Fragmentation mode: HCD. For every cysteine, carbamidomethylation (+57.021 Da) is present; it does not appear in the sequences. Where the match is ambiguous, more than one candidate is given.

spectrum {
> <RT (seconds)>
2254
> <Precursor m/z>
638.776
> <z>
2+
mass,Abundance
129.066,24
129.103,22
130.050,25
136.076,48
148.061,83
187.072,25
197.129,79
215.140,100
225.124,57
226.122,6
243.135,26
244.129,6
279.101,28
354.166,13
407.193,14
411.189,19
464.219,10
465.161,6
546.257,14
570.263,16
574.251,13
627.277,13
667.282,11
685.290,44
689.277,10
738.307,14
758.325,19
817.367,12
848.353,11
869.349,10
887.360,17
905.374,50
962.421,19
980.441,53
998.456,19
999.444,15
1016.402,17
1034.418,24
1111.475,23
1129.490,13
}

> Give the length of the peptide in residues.
10 residues in total.

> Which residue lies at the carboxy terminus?
The residue is glutamate (E).

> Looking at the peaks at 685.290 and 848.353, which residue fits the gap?
Gap 163.063: tyrosine (Y), residue mass 163.063.

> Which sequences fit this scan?
1) ELEGYDKYME: confident

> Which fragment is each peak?
148.061 y1; 279.101 y2; 570.263 y4; 685.290 y5; 848.353 y6; 905.374 y7; 1034.418 y8; 574.251 y9^2+; 243.135 b2; 998.456 b8; 1129.490 b9; 130.050 y1-H2O; 667.282 y5-H2O; 887.360 y7-H2O; 1016.402 y8-H2O; 225.124 b2-H2O; 354.166 b3-H2O; 411.189 b4-H2O; 689.277 b6-H2O; 817.367 b7-H2O; 980.441 b8-H2O; 1111.475 b9-H2O; 215.140 a2; 187.072 int(EG); 244.129 int(DK); 407.193 int(YDK); 464.219 int(GYDK); 465.161 int(EGYD); 136.076 immonium Y

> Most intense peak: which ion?
Ion: a2. m/z: 215.140. Corresponds to the first 2 residues (EL), charge 1+, minus CO.

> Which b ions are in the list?
b2, b8 and b9.